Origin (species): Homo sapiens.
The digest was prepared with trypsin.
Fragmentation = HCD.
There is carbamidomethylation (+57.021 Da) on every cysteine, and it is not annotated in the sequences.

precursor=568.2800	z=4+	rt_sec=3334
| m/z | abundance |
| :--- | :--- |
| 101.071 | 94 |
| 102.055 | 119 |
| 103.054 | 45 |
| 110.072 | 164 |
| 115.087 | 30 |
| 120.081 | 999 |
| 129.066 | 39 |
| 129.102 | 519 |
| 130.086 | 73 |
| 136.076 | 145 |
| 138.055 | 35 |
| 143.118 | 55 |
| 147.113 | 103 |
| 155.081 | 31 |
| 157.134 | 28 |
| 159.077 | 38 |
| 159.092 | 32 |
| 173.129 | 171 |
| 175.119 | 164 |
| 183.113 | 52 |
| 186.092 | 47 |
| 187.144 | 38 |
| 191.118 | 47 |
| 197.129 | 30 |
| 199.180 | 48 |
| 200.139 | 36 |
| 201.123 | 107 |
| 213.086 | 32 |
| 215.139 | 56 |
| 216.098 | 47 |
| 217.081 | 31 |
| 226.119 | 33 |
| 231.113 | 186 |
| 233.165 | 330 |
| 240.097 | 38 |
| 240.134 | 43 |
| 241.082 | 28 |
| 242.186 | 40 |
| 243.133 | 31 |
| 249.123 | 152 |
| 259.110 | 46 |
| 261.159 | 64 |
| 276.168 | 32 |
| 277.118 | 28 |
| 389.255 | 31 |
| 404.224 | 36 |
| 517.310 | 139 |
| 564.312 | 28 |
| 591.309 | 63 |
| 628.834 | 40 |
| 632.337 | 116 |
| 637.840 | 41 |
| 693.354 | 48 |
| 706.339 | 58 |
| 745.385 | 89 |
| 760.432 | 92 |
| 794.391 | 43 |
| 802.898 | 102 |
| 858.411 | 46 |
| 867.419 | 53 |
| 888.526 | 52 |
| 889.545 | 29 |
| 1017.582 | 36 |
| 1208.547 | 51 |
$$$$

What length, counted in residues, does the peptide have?
Residue count: 18.

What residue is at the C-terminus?
Arginine, symbol R.

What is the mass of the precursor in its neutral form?
In daltons, 2269.091, from (m/z − 1.00728) × 4.

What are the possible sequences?
FIEFEDSQEQEKKDLQTR
Estimated confidence: 0.99

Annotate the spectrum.
ion	m/z
immonium F	120.081
a2	233.165
y1	175.119
internal EF-28	249.123
y4	517.310
immonium E	102.055
y5	632.337
y13^2	802.898
immonium Q	101.071
y6	760.432
y12^2	745.385
b2	261.159
internal IE-28	215.139
y14^2	867.419
y7	888.526
y11-17^2	693.354
internal SQ	216.098
internal EF-18	259.110
y14-18^2	858.411
y13-17^2	794.391
y10^2	637.840
y10-18^2	628.834
y3	404.224
y2	276.168
internal IE	243.133
y9-18^2	564.312
internal EF	277.118

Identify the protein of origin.
C-Jun-amino-terminal kinase-interacting protein 4 (SPAG9, O60271), residues 103 to 120.

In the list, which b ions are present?
b2.

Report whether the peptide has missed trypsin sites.
The missed-cleavage count is 2, with no cut after K12 and K13.